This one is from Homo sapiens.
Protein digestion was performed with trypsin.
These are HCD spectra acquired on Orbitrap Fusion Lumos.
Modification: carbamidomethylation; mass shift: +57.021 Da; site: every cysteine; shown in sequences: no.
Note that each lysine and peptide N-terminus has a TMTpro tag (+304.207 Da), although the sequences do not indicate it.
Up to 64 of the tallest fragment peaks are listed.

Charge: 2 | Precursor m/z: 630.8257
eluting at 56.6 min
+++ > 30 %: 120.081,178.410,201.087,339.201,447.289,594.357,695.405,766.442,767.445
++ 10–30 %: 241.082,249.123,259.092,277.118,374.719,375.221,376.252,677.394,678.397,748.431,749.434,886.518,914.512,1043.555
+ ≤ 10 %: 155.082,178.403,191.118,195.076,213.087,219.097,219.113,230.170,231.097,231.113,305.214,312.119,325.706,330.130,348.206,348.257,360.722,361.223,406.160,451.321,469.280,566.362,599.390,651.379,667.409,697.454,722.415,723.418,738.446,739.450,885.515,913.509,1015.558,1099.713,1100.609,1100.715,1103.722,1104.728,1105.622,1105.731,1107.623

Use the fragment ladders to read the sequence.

Precursor (2+) at m/z 630.8257: neutral mass 1259.637 Da.

The b-ion series, read from the N-terminus, with a start of 1.007 (one proton):
b1 376.252: +375.245 = A with the terminal +304.21
b2 447.289: +71.037 = A
b3 594.357: +147.068 = F
b4 695.405: +101.048 = T
b5 766.442: +71.037 = A
b6 913.509: +147.067 = F
(MH+ - H2O) less the final b ion: 329.12 = a stretch that the mass alone does not identify

The steps fix AAFTAF[329.12 Da], where a mass stands for residues that they leave open.

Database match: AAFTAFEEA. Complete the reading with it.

329.12 Da is EEA, whose residues add up to 329.122.
The whole peptide comes to 1259.636 Da, against 1259.637 measured.

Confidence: 0.99
Peak annotations:
y2 219.097
b1 376.252
b2 447.289
b3 594.357
b4 695.405
b5 766.442
b6 913.509
y2-H2O 201.087
y3-H2O 330.130
b4-H2O 677.394
b5-H2O 748.431
a1 348.257
a3 566.362
a4 667.409
a5 738.446
a6 885.515
internal-AF-CO 191.118
internal-AF 219.113
internal-EE-CO 231.097
internal-FT-H2O 231.113
internal-EE-H2O 241.082
internal-FT 249.123
internal-EE 259.092
internal-FE 277.118
internal-FEE 406.160
imm. F 120.081
cleaved tag 305.214